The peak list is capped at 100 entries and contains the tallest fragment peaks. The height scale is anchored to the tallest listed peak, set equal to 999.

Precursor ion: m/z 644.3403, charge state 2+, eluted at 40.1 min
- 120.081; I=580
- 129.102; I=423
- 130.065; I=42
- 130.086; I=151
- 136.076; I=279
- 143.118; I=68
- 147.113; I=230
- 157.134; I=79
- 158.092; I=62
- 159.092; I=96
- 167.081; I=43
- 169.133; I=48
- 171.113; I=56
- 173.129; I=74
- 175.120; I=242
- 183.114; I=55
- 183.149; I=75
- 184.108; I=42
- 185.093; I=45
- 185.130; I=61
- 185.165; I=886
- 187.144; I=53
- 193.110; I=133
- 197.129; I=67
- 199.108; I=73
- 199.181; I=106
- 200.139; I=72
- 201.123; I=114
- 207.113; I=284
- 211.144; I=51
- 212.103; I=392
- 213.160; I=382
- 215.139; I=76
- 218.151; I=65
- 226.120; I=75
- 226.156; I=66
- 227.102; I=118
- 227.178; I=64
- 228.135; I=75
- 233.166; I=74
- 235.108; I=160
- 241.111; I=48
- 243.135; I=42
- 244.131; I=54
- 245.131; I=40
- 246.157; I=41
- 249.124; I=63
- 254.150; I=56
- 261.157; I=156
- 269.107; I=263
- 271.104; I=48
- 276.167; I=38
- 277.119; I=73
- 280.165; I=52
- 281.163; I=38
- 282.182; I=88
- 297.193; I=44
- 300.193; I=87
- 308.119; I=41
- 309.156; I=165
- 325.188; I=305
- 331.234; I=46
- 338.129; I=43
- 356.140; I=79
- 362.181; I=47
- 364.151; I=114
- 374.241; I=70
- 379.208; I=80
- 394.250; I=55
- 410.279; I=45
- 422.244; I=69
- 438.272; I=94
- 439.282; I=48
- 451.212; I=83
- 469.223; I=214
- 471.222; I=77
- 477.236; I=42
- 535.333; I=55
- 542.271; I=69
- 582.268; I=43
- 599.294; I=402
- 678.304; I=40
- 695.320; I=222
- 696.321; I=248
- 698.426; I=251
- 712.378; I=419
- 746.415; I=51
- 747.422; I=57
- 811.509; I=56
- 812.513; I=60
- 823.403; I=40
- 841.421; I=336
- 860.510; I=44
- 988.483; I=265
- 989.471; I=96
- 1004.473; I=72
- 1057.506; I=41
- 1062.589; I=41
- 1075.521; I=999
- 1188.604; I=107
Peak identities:
175.120	y1 +R
379.208	y3 +GF
542.271	y4 +Y
599.294	y5 +G
712.378	y6 +L
841.421	y7 +E
988.483	y8 +F
1075.521	y9 +S
1188.604	y10 +L
213.160	b2 +VL
300.193	b3 +S
746.415	b7
158.092	y1-NH3
362.181	y3-NH3
582.268	y5-NH3
823.403	y7-H2O
1057.506	y9-H2O
282.182	b3-H2O
185.165	a2
143.118	LG-CO internal
171.113	LG internal
173.129	LS-CO internal
183.114	LS-H2O internal
201.123	LS internal
207.113	SF-CO internal
215.139	EL-CO internal
235.108	SF internal
243.135	EL internal
249.124	FE-CO internal
277.119	FE internal
364.151	SFE internal
477.236	LSFE internal
120.081	imm(F)
136.076	imm(Y)
Candidate: VLSFELGYGFR
Estimated confidence: 99%
Could also be: none
PTMs: none | Precursor error: +0.1 ppm | Order not shown by the fragments: G9-F10

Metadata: Cleavage enzyme: trypsin. Acquisition: HCD on Q Exactive HF.